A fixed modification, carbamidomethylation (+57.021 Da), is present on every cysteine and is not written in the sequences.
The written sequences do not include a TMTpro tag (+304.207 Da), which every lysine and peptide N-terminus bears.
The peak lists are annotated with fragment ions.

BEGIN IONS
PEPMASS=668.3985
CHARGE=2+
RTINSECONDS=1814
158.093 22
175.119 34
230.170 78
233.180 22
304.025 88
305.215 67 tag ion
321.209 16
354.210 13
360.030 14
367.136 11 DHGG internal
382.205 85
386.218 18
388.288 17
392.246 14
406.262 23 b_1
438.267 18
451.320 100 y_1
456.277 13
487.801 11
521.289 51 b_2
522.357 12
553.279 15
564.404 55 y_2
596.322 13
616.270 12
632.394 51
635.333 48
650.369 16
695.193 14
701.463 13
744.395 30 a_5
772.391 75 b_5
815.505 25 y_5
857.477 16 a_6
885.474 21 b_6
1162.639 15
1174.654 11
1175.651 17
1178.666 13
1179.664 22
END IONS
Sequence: TDHGGIK
Est. probability: 85%
Modifications: only the fixed ones | Matched intensity: 39% | Neutral mass: 1334.782 Da | Order not shown by the fragments: H3-G5

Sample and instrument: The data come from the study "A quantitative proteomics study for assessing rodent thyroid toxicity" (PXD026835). Sample origin: Rattus norvegicus. Conditions of this sample: strain: Wistar (RjHan:WI), male; material: liver; fraction: 1. Enzyme: trypsin. Tandem mass spectra were obtained on Q Exactive HF by means of HCD fragmentation.